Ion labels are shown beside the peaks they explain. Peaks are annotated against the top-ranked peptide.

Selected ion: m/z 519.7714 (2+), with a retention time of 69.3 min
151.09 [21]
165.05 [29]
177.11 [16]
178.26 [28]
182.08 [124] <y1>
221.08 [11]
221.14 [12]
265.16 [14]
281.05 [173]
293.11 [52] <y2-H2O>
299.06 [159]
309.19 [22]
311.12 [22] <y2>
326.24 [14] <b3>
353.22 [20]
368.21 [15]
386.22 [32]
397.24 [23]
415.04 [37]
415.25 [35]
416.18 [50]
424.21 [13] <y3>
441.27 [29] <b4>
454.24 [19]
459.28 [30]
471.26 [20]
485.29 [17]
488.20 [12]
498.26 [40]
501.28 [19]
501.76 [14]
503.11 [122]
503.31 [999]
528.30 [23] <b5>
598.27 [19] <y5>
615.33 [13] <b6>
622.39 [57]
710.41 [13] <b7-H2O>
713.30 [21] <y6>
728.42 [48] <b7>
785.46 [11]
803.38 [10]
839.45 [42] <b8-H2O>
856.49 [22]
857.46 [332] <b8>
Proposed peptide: LLVDSSLEY - 45%; else VLLDSSLEY - 40%
More than one peptide fits the precursor and some of the fragments.

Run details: Sample organism: Homo sapiens. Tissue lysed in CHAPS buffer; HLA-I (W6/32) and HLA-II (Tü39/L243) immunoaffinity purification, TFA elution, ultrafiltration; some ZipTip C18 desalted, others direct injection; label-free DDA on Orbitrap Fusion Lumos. Experimental condition: material: brain tumor tissue; clinical group: medulloblastoma; extract: HLA class I immunoprecipitation (W6/32). No protease was used to prepare these peptides. MS/MS on Orbitrap Fusion Lumos, fragmentation by CID.